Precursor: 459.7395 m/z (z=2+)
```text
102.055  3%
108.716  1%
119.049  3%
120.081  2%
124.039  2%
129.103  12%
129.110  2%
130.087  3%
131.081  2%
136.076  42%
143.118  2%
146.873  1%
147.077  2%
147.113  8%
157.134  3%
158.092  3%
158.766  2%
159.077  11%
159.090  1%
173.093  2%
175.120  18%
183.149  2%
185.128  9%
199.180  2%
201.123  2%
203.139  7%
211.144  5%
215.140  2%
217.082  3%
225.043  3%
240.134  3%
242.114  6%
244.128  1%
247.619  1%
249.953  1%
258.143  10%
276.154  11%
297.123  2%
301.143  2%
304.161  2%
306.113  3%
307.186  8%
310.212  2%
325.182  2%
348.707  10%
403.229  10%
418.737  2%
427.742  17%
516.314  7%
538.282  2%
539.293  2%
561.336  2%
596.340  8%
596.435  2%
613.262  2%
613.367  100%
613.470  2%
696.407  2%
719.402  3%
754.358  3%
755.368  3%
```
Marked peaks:
- 175.12: y1+ +R
- 304.16: y2+ +E
- 403.23: y3+ +V
- 516.31: y4+ +L
- 613.37: y5+ +P
- 307.19: y5++
- 159.08: b2+ +TG
- 306.11: b3+ +M[Oxidation]
- 158.09: y1-NH3+
- 596.34: y5-NH3+
- 696.41: y6-CH4SO+
- 242.11: b3-CH4SO+
- 131.08: a2+
- 427.74: parent-CH4SO++
- 183.15: internal-PL-CO
- 211.14: internal-PL
- 310.21: internal-PLV
- 102.06: imm(E)
Proposed peptide: TGM[Oxidation]PLVER
Posterior probability: 99%
Formula: C38H67N11O13S
Theoretical neutral mass: 917.4641 Da
Precursor mass error: +0.4 ppm
Protein: Ion-translocating oxidoreductase complex subunit C (rnfC, Q18AZ5)
Location: 278-285
Organism: Clostridioides difficile
Observed mass: 917.464 Da
Stretches of unproven order: T1-G2

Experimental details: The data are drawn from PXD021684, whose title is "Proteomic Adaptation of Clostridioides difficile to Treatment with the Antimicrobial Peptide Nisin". Sample organism: Clostridioides difficile 630. Experimental condition: strain: 630Δerm; genotype: wild type; material: cells; medium: brain heart infusion; treatment: none (control, before nisin); time: 0 min; extract: membrane fraction; method: Q Exactive, top10 DDA. The digest was prepared with trypsin. The experiment used HCD for fragmentation.